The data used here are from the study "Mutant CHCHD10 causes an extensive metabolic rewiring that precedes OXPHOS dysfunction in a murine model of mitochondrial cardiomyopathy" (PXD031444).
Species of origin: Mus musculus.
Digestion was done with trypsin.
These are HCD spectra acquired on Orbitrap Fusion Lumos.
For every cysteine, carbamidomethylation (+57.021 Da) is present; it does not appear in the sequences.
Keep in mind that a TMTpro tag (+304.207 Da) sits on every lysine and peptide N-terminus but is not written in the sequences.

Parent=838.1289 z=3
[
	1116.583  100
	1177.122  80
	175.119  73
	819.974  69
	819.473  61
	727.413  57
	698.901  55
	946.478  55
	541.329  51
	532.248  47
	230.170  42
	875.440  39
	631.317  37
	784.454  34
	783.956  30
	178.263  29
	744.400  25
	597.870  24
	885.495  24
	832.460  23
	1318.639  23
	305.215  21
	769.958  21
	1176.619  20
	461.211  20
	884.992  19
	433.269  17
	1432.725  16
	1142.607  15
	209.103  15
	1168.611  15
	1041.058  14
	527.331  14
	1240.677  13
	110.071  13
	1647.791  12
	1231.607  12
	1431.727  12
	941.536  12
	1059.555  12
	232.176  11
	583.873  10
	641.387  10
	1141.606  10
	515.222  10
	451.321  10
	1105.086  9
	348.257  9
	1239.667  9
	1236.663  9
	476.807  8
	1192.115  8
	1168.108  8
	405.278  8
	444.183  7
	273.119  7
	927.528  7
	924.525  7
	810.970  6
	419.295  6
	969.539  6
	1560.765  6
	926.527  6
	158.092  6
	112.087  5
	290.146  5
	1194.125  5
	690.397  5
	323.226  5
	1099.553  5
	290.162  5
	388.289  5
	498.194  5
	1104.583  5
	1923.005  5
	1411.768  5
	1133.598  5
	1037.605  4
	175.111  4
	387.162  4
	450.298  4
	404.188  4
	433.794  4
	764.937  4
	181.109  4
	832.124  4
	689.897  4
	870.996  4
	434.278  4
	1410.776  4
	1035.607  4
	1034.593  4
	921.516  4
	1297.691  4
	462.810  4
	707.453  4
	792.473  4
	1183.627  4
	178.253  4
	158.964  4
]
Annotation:
112.087  immonium R-NH3
158.092  y1-NH3
175.119  y1
273.119  y2-NH3
290.146  y2
305.215  tag ion
387.162  y3-NH3
404.188  y3
405.278  a1
433.269  b1
444.183  y4-NH3
461.211  y4
476.807  b3^2
515.222  y5-NH3
532.248  y5
541.329  b4^2
597.870  b5^2
631.317  y6
641.387  b6^2
689.897  b7-H2O^2
690.397  b7-H2O^2 M+1
698.901  b7^2
727.413  b8^2
744.400  y7
783.956  b9^2
784.454  b9^2 M+1
819.473  b10^2
819.974  b10^2 M+1
832.124  p-H2O^3
832.460  p-NH3^3
875.440  y8
884.992  b11^2
885.495  b11^2 M+1
941.536  b12^2
946.478  y9
1059.555  y10
1099.553  y11-NH3
1116.583  y11
1231.607  y12
1318.639  y13
1431.727  y14
1432.725  y14 M+1
1560.765  y15
1647.791  y16
Top candidate: QKSELSDGIAMLVAGNDR
Match confidence: 99%
Other candidates: none close
PTMs: only the fixed ones | Molecular formula: C94[13C]14H184N26[15N]4O35S | Calculated mass: 2511.3612 Da | Mass error: +1.5 ppm | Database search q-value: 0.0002 | Taxon: Mus musculus | Precursor neutral mass: 2511.365 Da | Order not shown by the fragments: none